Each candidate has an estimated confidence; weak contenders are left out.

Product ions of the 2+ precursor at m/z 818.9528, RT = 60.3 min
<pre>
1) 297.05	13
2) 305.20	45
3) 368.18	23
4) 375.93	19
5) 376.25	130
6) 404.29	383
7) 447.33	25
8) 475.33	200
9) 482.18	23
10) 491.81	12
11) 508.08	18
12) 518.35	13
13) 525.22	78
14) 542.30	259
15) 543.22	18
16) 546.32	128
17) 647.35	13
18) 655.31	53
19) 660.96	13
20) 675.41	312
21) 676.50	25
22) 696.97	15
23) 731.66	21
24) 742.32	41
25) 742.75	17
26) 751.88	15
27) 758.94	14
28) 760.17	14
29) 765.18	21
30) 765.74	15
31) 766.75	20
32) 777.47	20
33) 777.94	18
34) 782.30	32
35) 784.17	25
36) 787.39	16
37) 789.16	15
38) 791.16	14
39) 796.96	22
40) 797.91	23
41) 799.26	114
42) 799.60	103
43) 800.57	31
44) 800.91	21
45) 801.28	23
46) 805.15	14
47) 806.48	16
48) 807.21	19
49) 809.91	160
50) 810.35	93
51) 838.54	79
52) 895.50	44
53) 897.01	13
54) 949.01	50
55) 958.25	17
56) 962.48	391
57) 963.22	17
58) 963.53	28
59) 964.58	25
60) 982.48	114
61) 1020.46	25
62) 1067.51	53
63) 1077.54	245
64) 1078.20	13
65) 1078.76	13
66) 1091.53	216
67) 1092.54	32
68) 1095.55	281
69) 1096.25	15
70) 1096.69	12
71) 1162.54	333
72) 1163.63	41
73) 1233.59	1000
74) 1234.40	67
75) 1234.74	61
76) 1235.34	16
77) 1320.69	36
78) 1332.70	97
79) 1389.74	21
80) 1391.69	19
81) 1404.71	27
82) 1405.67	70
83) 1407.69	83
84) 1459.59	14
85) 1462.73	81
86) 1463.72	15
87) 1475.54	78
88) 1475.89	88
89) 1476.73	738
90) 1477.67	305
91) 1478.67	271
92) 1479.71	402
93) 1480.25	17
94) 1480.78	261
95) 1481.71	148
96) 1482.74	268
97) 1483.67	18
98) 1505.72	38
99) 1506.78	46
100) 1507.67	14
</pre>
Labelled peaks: 542.30 is y5, 655.31 is y6 +L, 742.32 is y7 +S, 799.26 is y8 +G, 962.48 is y9 +Y, 1091.53 is y10 +E, 1162.54 is y11 +A, 1233.59 is y12 +A, 404.29 is b1 +[+304.2071]-V, 475.33 is b2 +A, 546.32 is b3 +A, 675.41 is b4 +E, 838.54 is b5 +Y, 895.50 is b6 +G, 982.48 is b7 +S, 1095.55 is b8 +L, 1320.69 is b10 +PQ, 1391.69 is b11 +A, 1462.73 is b12 +A, 525.22 is y5-NH3, 782.30 is y8-NH3, 1077.54 is b8-H2O, 376.25 is a1, 447.33 is a2, 1067.51 is a8, 809.91 is precursor-H2O(2+), 543.22 is y5 iso1, 676.50 is b4 iso1, 1092.54 is y10 iso1, 1163.63 is y11 iso1, 1234.40 is y12 iso1, 1463.72 is b12 iso1
Candidate sequences: {"[+304.2071]-VAAEYGSLPQAAR": 0.99}
PTMs: a TMTpro tag on the N-terminus; Elemental formula: C66[13C]7H118N18[15N]2O22; Share of listed intensity explained: 55%; Bond coverage: 11 of 12; Species: Streptomyces formicae; Residues the ladder does not order: P9-Q10

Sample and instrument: The sample was sourced from Streptomyces formicae. The sample: material: whole-cell biomass; medium: SFM agar; time: 5 days growth. Proteolysis: trypsin. Acquired on Orbitrap Eclipse with CID. The fragment scans are low resolution (about ±0.5 m/z).